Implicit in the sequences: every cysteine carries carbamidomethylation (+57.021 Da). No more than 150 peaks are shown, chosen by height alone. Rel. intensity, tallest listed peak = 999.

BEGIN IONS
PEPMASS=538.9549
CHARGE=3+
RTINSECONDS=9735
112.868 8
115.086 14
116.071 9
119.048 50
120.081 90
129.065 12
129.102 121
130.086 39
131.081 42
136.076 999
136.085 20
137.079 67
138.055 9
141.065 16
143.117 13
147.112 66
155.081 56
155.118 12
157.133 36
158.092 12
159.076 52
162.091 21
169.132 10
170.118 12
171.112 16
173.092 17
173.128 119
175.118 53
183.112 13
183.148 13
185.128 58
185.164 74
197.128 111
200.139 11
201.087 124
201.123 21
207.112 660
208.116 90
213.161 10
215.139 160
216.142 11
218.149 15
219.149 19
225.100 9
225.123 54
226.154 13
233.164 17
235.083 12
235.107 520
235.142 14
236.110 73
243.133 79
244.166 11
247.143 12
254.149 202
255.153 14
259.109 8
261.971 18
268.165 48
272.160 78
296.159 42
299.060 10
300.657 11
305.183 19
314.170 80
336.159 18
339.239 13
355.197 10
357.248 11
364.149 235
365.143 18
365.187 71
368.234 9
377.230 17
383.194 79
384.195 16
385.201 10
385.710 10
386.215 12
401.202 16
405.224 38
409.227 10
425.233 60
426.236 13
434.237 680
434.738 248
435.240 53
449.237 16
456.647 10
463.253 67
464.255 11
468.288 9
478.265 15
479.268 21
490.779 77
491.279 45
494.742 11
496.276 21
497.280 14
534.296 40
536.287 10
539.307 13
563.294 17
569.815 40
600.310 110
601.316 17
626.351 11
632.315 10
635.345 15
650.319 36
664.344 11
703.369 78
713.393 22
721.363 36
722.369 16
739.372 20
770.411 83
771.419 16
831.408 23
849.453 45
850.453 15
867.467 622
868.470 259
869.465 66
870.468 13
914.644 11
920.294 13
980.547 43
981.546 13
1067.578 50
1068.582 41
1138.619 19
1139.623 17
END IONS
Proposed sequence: YAEIASLPGLHSASAK
Certainty: very strong
Modifications: none
Molecular formula: C72H115N19O23
Matched intensity: 82%
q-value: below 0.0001
Protein: Pre-mRNA-processing factor 19 (TRIADDRAFT_64168, B3S516)
Position in protein: 203-218
Residues the ladder does not order: Y1-A2, S12-A13
Annotation: 136.076 immonium Y | 434.237 y9^2 | 207.112 a2 | 867.467 y9 | 235.107 b2 | 868.470 y9 isotope | 434.738 y9^2 isotope | 364.149 b3 | 254.149 IAS-18 internal | 215.139 EI-28 internal | 201.087 AE internal | 129.102 y1-18 | 600.310 y6 | 208.116 a2 isotope | 770.411 y8 | 314.170 AEI internal | 243.133 EI internal | 272.160 IAS internal | 490.779 y10^2 | 236.110 b2 isotope | 463.253 y5 | 137.079 immonium Y isotope | 147.112 y1 | 425.233 y9-18^2 | 185.128 IA internal | 155.081 PG internal | 225.123 EI-18 internal | 435.240 y9^2 2nd isotope | 159.076 AS internal | 1067.578 y11 | 268.165 LPG internal | 849.453 y9-18 | 491.279 y10^2 isotope | 980.547 y10 | 131.081 AS-28 internal | 296.159 AEI-18 internal | 1068.582 y11 isotope | 569.815 y12^2 | 534.296 y11^2 | 130.086 y1-17 | 405.224 PGLH internal | 157.133 IA-28 internal | 713.393 y7 | 201.123 y2-17 | 1138.619 y12 | 305.183 y3 | 336.159 a3 | 601.316 y6 isotope | 563.294 PGLHSA internal | 1139.623 y12 isotope | 173.092 AE-28 internal | 401.202 EIAS internal | 171.112 GL internal | 771.419 y8 isotope | 141.065 AS-18 internal | 850.453 y9-18 isotope | 218.149 y2 | 255.153 IAS-18 internal isotope | 143.117 GL-28 internal | 981.546 y10 isotope | 464.255 y5 isotope | 300.657 y6^2 | 216.142 EI-28 internal isotope | 626.351 y13^2 | 200.139 y2-18 | 385.710 y8^2 | 355.197 SLPG internal | 225.100 HS internal

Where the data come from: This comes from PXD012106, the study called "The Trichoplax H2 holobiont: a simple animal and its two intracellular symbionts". organism=Trichoplax sp. H2. Experimental condition: material: whole animals. Digestion protease: trypsin. The instrument in this experiment was Q Exactive; ions were fragmented by HCD.